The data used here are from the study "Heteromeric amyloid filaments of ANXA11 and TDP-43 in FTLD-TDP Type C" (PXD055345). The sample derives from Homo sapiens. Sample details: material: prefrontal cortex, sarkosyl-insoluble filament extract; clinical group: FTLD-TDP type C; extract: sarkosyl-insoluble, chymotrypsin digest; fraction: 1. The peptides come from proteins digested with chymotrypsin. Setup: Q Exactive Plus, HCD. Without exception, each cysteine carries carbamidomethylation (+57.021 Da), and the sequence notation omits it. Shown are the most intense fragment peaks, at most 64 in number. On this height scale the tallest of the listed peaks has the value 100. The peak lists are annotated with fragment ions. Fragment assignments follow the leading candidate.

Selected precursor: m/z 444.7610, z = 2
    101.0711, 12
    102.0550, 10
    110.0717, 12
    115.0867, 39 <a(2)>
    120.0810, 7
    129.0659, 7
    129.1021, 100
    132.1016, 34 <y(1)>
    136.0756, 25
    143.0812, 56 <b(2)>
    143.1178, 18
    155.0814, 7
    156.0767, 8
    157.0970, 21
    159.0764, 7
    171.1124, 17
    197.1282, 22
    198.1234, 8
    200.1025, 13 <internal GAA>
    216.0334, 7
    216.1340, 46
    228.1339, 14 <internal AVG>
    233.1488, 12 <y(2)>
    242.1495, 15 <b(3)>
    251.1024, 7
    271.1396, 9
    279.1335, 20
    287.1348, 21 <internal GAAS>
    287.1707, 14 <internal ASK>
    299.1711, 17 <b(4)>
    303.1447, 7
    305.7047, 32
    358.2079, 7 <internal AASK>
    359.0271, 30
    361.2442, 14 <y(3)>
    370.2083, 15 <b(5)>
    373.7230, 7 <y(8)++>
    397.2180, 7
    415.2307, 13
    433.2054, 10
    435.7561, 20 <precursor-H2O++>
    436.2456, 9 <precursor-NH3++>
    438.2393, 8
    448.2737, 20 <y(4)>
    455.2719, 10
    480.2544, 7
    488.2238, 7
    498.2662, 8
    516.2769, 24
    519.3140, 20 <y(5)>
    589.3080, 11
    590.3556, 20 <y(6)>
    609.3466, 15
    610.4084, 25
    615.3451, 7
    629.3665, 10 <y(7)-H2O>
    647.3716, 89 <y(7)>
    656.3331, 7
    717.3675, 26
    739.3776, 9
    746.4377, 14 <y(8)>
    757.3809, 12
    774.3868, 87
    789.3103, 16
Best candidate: AAVGAASKTL [99%]
Modified residues: none
Chemical formula: C38H69N11O13
Cleavages seen: 8 of 9
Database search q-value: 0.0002
Protein: Talin-1 (TLN1, Q9Y490)
Protein positions: 1744-1753
Taxon: Homo sapiens
Observed mass: 887.507 Da
Residues the ladder does not order: none